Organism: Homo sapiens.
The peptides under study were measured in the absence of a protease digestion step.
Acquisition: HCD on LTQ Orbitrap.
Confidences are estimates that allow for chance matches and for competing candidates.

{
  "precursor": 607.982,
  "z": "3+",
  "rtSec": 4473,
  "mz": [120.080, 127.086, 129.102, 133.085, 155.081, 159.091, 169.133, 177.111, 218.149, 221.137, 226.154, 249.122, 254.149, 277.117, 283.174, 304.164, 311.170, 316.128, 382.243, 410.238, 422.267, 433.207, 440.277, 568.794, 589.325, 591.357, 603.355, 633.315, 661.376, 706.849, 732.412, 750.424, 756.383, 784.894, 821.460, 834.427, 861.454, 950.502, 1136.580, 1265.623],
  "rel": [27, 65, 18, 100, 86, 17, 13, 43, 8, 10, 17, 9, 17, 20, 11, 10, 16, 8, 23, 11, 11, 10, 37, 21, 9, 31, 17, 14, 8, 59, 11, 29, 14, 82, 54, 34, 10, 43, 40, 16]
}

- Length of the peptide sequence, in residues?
  17 residues long.

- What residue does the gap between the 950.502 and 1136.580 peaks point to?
  It works out to 186.078, which fits tryptophan (W) (residue mass 186.079).

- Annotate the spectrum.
  y2 +KA 218.149, y6 603.355, y7 +F 750.424, y8 +A 821.460, y9 +E 950.502, y10 +W 1136.580, y10 2+ 568.794, y11 +E 1265.623, y11 2+ 633.315, y12 2+ +F 706.849, y13 2+ +V 756.383, y14 2+ +G 784.894, y15 2+ +V 834.427, b2 +GP 155.081, b3 +V 254.149, b4 +G 311.170, b5 +V 410.238, y7-H2O 732.412, a2 127.086, a3 226.154, a4 283.174, a5 382.243, int(FE-CO) 249.122, int(FE) 277.117, int(GVF) 304.164, int(EW) 316.128, int(GVFE) 433.207, imm. F 120.080, imm. W 159.091

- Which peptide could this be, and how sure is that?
  1. GPVGVFEWEAFARGTKA (confident)